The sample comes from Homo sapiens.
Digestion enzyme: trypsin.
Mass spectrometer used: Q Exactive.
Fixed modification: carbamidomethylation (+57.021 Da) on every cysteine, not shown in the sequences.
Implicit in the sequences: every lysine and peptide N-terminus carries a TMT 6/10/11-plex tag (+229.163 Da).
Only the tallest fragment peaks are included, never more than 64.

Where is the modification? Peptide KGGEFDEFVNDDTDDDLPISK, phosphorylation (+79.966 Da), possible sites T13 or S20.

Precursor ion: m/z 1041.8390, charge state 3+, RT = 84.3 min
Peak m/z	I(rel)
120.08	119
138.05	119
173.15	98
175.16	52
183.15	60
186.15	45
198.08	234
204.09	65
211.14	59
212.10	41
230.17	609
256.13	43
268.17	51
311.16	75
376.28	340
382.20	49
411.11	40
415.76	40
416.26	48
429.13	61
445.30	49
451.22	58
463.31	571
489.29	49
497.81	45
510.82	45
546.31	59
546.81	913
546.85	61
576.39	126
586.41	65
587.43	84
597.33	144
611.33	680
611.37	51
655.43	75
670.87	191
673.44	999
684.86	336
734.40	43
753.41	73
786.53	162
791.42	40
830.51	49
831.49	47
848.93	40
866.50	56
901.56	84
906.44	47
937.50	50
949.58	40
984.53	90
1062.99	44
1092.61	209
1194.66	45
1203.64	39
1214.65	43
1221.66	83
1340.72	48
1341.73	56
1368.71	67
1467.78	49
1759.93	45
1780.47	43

KGGEFDEFVNDDT[+79.9663]DDDLPISK, with T13 as the site. For y2 at 463.31, y4 at 673.44 and y5 at 786.53, T13 gives a match and placement on S20 gives none.

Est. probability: 0.99
Peak assignments: 120.08 [immonium F], 183.15 [int(LP-CO)], 211.14 [int(LP)], 230.17 [cleaved tag], 376.28 [y1], 415.76 [b4²⁺], 445.30 [y2-H2O], 463.31 [y2], 489.29 [b5²⁺], 546.81 [b6²⁺], 576.39 [y3], 587.43 [b1], 611.33 [b7²⁺], 655.43 [y4-H2O], 673.44 [y4], 684.86 [b8²⁺], 734.40 [b9²⁺], 786.53 [y5], 791.42 [b10²⁺], 830.51 [b4], 848.93 [b11²⁺], 901.56 [y6], 906.44 [b12²⁺], 1062.99 [b15-H3PO4²⁺], 1092.61 [b6], 1203.64 [b7-H2O], 1214.65 [y9-H3PO4], 1221.66 [b7], 1340.72 [a8], 1341.73 [a8 13C], 1368.71 [b8], 1467.78 [b9]